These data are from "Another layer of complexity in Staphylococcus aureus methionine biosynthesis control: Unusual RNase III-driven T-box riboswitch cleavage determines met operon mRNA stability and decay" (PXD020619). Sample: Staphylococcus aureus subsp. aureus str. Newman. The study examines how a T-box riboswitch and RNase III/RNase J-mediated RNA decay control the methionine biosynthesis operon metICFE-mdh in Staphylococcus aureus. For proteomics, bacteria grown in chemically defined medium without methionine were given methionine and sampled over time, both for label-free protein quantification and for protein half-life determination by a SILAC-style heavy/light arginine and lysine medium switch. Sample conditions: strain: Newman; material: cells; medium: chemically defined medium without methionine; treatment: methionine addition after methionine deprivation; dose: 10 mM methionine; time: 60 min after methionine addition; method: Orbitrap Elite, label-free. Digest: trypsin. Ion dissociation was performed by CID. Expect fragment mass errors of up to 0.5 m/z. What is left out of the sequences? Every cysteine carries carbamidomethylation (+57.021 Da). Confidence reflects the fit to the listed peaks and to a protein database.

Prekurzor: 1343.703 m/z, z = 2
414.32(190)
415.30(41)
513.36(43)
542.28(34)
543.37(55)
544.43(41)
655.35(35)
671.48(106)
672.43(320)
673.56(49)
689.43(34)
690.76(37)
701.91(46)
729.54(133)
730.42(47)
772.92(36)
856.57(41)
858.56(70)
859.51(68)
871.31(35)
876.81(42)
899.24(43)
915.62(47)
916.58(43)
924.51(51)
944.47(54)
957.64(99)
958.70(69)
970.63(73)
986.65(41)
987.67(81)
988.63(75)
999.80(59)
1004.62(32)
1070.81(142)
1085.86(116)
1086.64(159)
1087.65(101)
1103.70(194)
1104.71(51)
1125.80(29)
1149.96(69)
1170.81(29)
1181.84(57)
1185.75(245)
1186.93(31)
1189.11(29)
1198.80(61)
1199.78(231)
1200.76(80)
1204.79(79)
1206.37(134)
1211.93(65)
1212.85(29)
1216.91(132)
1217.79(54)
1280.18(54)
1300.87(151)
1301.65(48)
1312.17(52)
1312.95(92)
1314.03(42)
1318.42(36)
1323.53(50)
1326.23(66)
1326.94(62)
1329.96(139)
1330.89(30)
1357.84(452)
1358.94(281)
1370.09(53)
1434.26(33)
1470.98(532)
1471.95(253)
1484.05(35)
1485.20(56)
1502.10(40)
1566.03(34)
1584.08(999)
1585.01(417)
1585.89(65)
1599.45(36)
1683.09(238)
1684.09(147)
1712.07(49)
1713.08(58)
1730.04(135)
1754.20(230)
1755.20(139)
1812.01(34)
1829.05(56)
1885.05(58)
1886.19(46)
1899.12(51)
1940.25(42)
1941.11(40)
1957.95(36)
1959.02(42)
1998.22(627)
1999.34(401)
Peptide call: QFIGNEPFAVLLGDDIVESEVPAVK - 99%
Modifications: none | Formula: C123H192N28O39 | Calculated mass: 2685.3901 Da | Explained intensity: 80% | Species: Staphylococcus aureus | Neutral mass: 2685.391 Da
Matched peaks: 1584.08 [y15+] | 1998.22 [y19+] | 1470.98 [y14+] | 1357.84 [y13+] | 1585.01 [y15+ iso1] | 1999.34 [y19+ iso1] | 672.43 [b6-NH3+] | 1358.94 [y13+ iso1] | 1471.95 [y14+ iso1] | 1185.75 [y11+] | 1683.09 [y16+] | 1199.78 [b11-NH3+] | 1754.20 [y17+] | 1103.70 [b10+] | 414.32 [y4+] | 1086.64 [b10-NH3+] | 1300.87 [y12+] | 1684.09 [y16+ iso1] | 1070.81 [y10+] | 1329.96 [b12+] | 1755.20 [y17+ iso1] | 1730.04 [b16+] | 1206.37 [y23++] | 729.54 [y7+] | 1216.91 [b11+] | 671.48 [b6-H2O+] | 1087.65 [b10-NH3+ iso1] | 957.64 [y9+] | 1312.95 [b12-NH3+] | 987.67 [b9-NH3+] | 1200.76 [b11-NH3+ iso1] | 858.56 [y8+] | 958.70 [y9+ iso1] | 1198.80 [b11-H2O+] | 999.80 [y19++] | 1713.08 [b16-NH3+] | 1829.05 [b17+] | 543.37 [b5-NH3+] | 1217.79 [b11+ iso1] | 1104.71 [b10+ iso1] | 673.56 [b6-NH3+ iso1] | 1712.07 [b16-H2O+] | 730.42 [y7+ iso1] | 915.62 [b8-H2O+] | 513.36 [y5+] | 1314.03 [b12-NH3+ iso1] | 1940.25 [b18-H2O+] | 415.30 [y4+ iso1] | 986.65 [b9-H2O+] | 1484.05 [b14-H2O+] | 1566.03 [y15-H2O+] | 1812.01 [b17-NH3+] | 689.43 [b6+] | 1004.62 [b9+] | 1186.93 [y11+ iso1] | 1330.89 [b12+ iso1]